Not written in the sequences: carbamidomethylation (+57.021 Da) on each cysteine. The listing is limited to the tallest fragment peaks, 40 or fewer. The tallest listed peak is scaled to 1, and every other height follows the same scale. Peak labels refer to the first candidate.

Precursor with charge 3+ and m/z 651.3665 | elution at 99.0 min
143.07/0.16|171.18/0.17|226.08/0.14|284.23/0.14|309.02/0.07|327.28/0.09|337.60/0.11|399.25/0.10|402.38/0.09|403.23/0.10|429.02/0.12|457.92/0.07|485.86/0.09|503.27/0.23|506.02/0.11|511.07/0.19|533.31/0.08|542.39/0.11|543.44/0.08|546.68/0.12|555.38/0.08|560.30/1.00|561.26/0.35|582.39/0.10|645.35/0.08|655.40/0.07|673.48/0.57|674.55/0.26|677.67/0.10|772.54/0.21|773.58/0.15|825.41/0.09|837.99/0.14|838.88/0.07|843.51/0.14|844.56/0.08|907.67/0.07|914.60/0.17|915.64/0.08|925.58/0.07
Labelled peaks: y3 402.38, y4 503.27, y5 560.30, y6 673.48, y7 772.54, y8 843.51, y9 914.60, y9²⁺ 457.92, y13²⁺ 677.67, b2 171.18, b3 284.23, b4 399.25, b9 925.58, b11²⁺ 555.38, b17²⁺ 825.41, y5-H2O 542.39, y6-H2O 655.40, parent-H2O³⁺ 645.35, y5 isotope 561.26, y6 isotope 674.55, y8 isotope 844.56, y9 isotope 915.64
Ranking:
- GLLDAEPQTLAAVIGTVQR	high, 99%
Monoisotopic mass: 1951.0738 Da
Matched intensity: 68%
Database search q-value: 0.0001
From protein: HIT family protein (BK022_20200, A0A1S1P5V0)
Organism: Methylorubrum extorquens
Measured neutral mass: 1951.078 Da
Order not shown by the fragments: G1-L2, A5-E6, P7-T9, Q18-R19

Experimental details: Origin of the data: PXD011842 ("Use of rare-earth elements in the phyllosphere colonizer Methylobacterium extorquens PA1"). Species sampled: Methylorubrum extorquens PA1. Conditions of this sample: strain: PA1; material: bacterial cells. Digest: trypsin. Instrument: Orbitrap Fusion, HCD. Fragment m/z values are accurate only to about 0.5.